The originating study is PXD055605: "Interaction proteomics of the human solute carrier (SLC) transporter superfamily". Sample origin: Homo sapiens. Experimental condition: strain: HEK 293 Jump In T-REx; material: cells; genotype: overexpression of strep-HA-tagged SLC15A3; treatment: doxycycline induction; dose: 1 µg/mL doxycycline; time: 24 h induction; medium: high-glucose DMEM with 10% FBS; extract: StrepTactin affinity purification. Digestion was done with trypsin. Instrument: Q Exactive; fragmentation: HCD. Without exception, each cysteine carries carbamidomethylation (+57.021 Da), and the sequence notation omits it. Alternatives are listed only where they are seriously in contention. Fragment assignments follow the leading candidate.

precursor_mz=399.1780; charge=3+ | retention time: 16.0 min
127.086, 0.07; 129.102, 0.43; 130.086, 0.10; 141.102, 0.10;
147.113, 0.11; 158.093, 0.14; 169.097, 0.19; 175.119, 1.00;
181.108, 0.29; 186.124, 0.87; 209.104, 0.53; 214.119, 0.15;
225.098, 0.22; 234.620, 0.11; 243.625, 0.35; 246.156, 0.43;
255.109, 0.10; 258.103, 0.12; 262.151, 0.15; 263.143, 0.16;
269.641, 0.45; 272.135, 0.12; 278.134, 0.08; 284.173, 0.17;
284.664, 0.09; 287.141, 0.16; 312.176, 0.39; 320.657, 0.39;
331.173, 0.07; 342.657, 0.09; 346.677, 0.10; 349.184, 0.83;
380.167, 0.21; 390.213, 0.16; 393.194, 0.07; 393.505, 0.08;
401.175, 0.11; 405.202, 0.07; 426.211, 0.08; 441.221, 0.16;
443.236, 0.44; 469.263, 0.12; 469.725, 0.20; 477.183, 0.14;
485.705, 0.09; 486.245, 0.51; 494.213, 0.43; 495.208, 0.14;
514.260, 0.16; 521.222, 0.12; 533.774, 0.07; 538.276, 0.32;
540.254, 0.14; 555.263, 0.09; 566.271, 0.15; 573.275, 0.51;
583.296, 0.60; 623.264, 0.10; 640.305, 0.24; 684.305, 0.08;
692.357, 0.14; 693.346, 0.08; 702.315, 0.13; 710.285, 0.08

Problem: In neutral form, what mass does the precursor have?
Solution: It comes to 1194.512 Da, via (m/z − 1.00728) × 3.

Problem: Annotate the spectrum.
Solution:
  175.119 y1
  262.151 y2
  349.184 y3
  486.245 y4
  243.625 y4 2+
  573.275 y5
  287.141 y5 2+
  702.315 y6
  209.104 b2
  380.167 b4
  494.213 b5
  710.285 b7
  158.093 y1-NH3
  331.173 y3-H2O
  234.620 y4-H2O 2+
  555.263 y5-H2O
  278.134 y5-H2O 2+
  684.305 y6-H2O
  342.657 y6-H2O 2+
  485.705 y9-NH3 2+
  521.222 y10-NH3 2+
  477.183 b5-NH3
  181.108 a2
  393.505 precursor-NH3 3+
  225.098 internal-SH

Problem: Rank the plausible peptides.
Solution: HAGNNESHSSR (prob. 99%)

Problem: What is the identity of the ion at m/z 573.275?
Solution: Assignment for m/z 573.275: y5, i.e. the last 5 residues (SHSSR), charge 1+.